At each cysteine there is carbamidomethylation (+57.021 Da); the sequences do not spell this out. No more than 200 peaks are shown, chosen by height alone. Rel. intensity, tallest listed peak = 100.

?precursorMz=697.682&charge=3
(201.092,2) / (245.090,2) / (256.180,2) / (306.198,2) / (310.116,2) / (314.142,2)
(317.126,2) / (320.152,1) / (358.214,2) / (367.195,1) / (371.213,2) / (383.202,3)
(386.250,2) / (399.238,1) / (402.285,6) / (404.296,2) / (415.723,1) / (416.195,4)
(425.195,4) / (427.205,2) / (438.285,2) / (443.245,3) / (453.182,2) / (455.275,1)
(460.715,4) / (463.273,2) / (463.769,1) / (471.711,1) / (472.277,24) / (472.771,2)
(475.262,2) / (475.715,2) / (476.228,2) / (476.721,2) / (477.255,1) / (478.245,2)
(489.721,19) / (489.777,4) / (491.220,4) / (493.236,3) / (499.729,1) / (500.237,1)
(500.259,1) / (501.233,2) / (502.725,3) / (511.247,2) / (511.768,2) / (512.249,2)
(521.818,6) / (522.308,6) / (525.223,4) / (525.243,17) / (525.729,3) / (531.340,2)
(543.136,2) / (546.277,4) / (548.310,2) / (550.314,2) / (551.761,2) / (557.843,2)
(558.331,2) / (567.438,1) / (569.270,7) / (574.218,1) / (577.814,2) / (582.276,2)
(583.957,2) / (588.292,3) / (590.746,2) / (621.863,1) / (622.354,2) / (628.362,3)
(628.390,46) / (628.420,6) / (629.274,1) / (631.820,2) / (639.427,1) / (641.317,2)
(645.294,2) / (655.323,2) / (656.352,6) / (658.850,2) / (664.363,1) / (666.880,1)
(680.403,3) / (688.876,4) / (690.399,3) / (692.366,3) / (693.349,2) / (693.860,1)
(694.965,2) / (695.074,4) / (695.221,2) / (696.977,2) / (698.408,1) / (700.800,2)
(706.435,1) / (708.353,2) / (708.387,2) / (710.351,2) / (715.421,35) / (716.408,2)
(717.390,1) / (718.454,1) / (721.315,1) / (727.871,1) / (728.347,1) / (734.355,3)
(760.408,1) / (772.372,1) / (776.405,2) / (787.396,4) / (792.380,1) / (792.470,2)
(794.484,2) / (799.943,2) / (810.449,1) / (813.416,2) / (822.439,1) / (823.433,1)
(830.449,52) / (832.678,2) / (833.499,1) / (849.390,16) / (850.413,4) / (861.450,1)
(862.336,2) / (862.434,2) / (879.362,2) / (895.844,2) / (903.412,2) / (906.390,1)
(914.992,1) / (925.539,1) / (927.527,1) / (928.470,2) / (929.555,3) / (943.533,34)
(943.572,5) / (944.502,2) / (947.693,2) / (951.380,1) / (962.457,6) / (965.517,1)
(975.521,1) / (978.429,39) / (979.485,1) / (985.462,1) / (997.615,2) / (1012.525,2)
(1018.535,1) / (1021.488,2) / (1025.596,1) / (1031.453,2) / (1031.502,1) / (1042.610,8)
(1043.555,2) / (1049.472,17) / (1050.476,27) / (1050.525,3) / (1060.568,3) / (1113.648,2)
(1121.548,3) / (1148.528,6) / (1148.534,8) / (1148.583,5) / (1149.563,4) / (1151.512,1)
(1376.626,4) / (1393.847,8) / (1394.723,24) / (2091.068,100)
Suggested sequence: VRDESFDEAVLDSPEVKR (very high)
Mods: none; Chemical formula: C89H143N25O33; Monoisotopic mass: 2090.0280 Da; Matched intensity: 57%; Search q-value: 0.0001; Order not shown by the fragments: V1-R2, S5-F6, V16-R18
Assigned peaks: 2091.068: precursor; 830.449: y7; 628.390: y5; 978.429: b8; 715.421: y6; 943.533: y8; 472.277: y8^2; 489.721: b8^2; 1049.472: b9; 525.243: b9^2; 849.390: b7; 1042.610: y9; 569.270: b5-H2O; 402.285: y3; 1148.528: b10; 416.195: b7-H2O^2; 1376.626: b12; 787.396: y14-H2O^2; 425.195: b7^2; 734.355: b6; 256.180: b2; 358.214: y6^2; 548.310: y10-H2O^2; 1031.453: b9-H2O; 463.273: y8-H2O^2; 201.092: int. EA; 371.213: b3; 813.416: y7-NH3; 1113.648: y10; 531.340: y4; 415.723: y7^2; 925.539: y8-H2O; 500.259: b4; 1025.596: y9-NH3; 772.372: b14-NH3^2

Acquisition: Taxon: Arabidopsis thaliana. Experimental condition: material: seedlings; time: 10 days; extract: anti-GFP immunoprecipitation. Cleaved with trypsin. Acquisition details: instrument timsTOF Pro, fragmentation CID.